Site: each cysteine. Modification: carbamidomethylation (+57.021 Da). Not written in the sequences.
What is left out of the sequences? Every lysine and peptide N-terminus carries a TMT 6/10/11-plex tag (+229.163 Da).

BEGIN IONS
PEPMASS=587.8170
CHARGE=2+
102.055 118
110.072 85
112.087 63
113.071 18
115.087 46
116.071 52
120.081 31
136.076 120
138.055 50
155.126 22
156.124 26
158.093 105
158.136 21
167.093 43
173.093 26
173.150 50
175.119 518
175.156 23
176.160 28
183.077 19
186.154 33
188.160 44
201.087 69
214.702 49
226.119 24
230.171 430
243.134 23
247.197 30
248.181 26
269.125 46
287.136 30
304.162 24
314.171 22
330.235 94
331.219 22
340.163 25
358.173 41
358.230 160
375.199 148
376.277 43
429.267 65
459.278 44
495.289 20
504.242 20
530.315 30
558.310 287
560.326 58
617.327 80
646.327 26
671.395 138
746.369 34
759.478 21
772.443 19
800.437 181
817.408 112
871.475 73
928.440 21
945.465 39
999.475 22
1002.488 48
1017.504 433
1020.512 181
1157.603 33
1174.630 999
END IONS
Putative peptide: QAEIEAER
Match probability: 99%
Calculated mass: 1173.6193 Da; Error: +0.2 ppm; Order not fixed by the main ion series: none
Peak labels:
ion	m/z
imm. E	102.055
imm. R-NH3	112.087
y1-NH3	158.093
y1	175.119
whole tag	230.171
y2-NH3	287.136
y2	304.162
int AEI	314.171
a1	330.235
y3-NH3	358.173
b1	358.230
y3	375.199
b2	429.267
y4	504.242
a3	530.315
b3	558.310
y5	617.327
b4	671.395
y6	746.369
a5	772.443
b5	800.437
y7	817.408
b6	871.475
p	1174.630

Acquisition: Sample origin: Homo sapiens. Recorded for this sample: strain: iPSC line with NKX2-1 GFP and SFTPC tdTomato reporters; material: iPSC-derived alveolar epithelial type 2 cells; genotype: doxycycline-inducible KRAS G12D in AAVS1; extract: whole proteome; tmt mix: doxycycline vs vehicle. Protease used: trypsin. Acquisition was done on Q Exactive HF-X. Fragment peaks have been charge-reduced to 1+ wherever their charge could be determined.